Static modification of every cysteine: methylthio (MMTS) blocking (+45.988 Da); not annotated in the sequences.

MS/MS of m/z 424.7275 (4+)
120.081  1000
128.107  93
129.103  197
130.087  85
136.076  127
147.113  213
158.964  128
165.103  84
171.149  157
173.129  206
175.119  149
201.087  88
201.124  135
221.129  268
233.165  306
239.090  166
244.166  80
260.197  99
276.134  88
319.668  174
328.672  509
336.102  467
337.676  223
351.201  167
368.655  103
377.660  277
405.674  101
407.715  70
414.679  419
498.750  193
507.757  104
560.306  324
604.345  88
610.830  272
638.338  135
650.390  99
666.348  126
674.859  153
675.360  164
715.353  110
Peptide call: VTFQTPLRDPQTHR (confidence 90%)
PTMs: none
Molecular formula: C74H118N24O22
Calculated monoisotopic mass: 1694.8853 Da
Cleavages seen: 6 of 13
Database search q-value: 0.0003
Source protein: Transforming acidic coiled-coil-containing protein 3 (TACC3, Q9Y6A5)
Residues: 55-68
Organism: Homo sapiens
Observed mass: 1694.881 Da
Fragment matches:
* 120.081 = immonium F
* 173.129 = a2
* 175.119 = y1
* 201.124 = b2
* 560.306 = y9^2
* 610.830 = y10^2
* 638.338 = y5
* 666.348 = y11-NH3^2
* 674.859 = y11^2
* 675.360 = y11^2 M+1

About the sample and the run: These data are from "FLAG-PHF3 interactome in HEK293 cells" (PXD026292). The sample under study is from Homo sapiens. The study identifies PHF3 as a reader of the phosphorylated RNA polymerase II C-terminal domain and a regulator of transcription and mRNA stability. This dataset maps the PHF3 interactome: FLAG-tagged PHF3 was transiently expressed in HEK293T cells and immunoprecipitated with anti-FLAG beads, with empty-vector immunoprecipitations as controls, across several independent experiments. Recorded for this sample: strain: HEK293T; material: cells (anti-FLAG immunoprecipitate); treatment: empty vector control; time: 48 h after transfection; extract: glycine eluate, trypsin digest. The digesting enzyme was trypsin. Which instrument and fragmentation? Q Exactive and HCD.